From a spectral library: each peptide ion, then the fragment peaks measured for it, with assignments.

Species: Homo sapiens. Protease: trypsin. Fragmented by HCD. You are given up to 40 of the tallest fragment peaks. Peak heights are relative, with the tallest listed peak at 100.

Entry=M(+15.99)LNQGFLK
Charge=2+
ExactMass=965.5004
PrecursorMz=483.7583
120.081 (47) [Imm-F]
129.103 (56) [y1-H2O]
130.087 (45) [y1-NH3]
136.076 (11)
141.103 (14)
147.113 (60) [y1]
169.134 (70)
175.120 (6)
197.130 (16) [b2-CH4SO]
205.098 (6) [int GF]
233.132 (100) [a2]
238.120 (11)
242.187 (11) [y2-H2O]
243.110 (17) [int NQ]
260.198 (33) [y2]
261.126 (22) [b2]
300.131 (15) [int NQG]
372.798 (10)
390.808 (29)
407.268 (12) [y3]
408.818 (41)
415.233 (13)
426.830 (12)
430.172 (6)
446.800 (12)
447.201 (12) [int NQGF]
451.195 (13)
451.761 (13) [prec-CH4SO++]
464.287 (40) [y4]
464.809 (45)
570.266 (9)
575.323 (22) [y5-NH3]
592.348 (12) [y5]
668.414 (6)
689.365 (20) [y6-NH3]
706.389 (81) [y6]
710.399 (6)
752.372 (12)
819.472 (20) [y7]
829.459 (50)
Estimated confidence: 0.99

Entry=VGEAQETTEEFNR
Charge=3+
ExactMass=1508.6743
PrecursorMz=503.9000
120.081 (8) [Imm-F]
129.102 (20) [a2]
141.066 (15)
157.097 (31) [b2]
159.076 (21) [int GE-CO]
175.119 (22) [y1]
183.076 (20)
187.071 (58) [int GE]
200.102 (32) [int AQ]
241.081 (8)
258.108 (26) [int QE]
268.129 (9) [b3-H2O]
272.135 (10) [y2-NH3]
275.134 (11)
278.113 (8)
289.162 (26) [y2]
299.061 (9)
407.155 (22)
425.166 (8)
436.229 (59) [y3]
482.228 (10)
541.731 (8)
548.255 (8)
550.737 (13)
551.235 (17)
559.248 (38)
560.242 (11)
565.272 (67) [y4]
568.250 (9) [y9-H2O++]
568.758 (9)
586.253 (23)
586.753 (25)
603.771 (10) [y10-H2O++]
676.308 (10) [y5-H2O]
694.315 (41) [y5]
795.361 (8) [y6]
989.427 (27)
1007.441 (100) [y8-H2O]
1118.475 (17)
1135.495 (9) [y9-H2O]
Estimated confidence: 0.99

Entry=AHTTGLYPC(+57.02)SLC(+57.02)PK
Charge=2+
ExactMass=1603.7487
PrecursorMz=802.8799
147.113 (6) [y1]
166.061 (6)
173.128 (6) [int SL-CO]
175.119 (5)
181.109 (12) [a2]
192.077 (13)
201.123 (8) [int SL]
209.103 (100) [b2]
223.108 (6)
244.166 (24) [y2]
292.140 (6) [b3-H2O]
310.151 (29) [b3]
404.198 (13) [y3]
468.222 (5) [b5]
563.296 (5) [b6-H2O]
581.303 (18) [b6]
608.292 (21)
676.336 (8)
726.357 (8) [b7-H2O]
744.367 (36) [b7]
758.357 (9) [y13-H2O++]
767.360 (13) [y13++]
784.869 (6)
785.368 (10)
793.873 (37) [prec-H2O++]
794.377 (42) [prec-H2O++ isotope]
828.897 (14)
829.409 (11)
857.446 (8)
861.395 (54) [y7]
863.028 (6)
878.439 (5)
1024.458 (25) [y8]
1137.543 (7) [y9]
1194.564 (19) [y10]
1215.583 (12)
1295.611 (29) [y11]
1361.615 (9)
1378.662 (10)
1396.660 (43) [y12]
Estimated confidence: 0.99